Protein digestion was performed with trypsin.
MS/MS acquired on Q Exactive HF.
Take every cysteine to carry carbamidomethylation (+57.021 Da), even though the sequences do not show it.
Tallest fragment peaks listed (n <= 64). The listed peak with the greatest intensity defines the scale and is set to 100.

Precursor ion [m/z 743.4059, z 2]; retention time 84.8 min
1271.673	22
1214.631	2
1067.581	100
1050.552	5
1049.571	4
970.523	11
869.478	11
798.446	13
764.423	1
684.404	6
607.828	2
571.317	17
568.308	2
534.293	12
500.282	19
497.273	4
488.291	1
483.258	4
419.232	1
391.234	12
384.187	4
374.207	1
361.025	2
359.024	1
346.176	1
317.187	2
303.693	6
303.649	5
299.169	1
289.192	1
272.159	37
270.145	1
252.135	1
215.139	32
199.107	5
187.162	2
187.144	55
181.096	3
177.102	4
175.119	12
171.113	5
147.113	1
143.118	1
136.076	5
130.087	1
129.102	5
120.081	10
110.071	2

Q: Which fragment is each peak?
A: 175.12 [y1 +R], 500.28 [y4 +PLD], 571.32 [y5 +A], 684.40 [y6 +L], 798.45 [y7 +N], 869.48 [y8 +A], 970.52 [y9 +T], 1067.58 [y10 +P], 534.29 [y10 2+], 607.83 [y11 2+ +F], 1271.67 [y12 +G], 215.14 [b2 +TI], 272.16 [b3 +G], 419.23 [b4 +F], 483.26 [y4-NH3], 1049.57 [y10-H2O], 1050.55 [y10-NH3], 187.14 [a2], 391.23 [a4], 143.12 [internal IG-CO], 171.11 [internal IG], 181.10 [internal PT-H2O], 199.11 [internal PT], 252.14 [internal PTA-H2O], 270.15 [internal PTA], 299.17 [internal ANL], 346.18 [internal FPT], 384.19 [internal PTAN], 497.27 [internal PTANL], 568.31 [internal PTANLA], 120.08 [immonium F]

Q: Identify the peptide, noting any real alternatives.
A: {"TIGFPTANLAPLDR": "very strong, 99%"}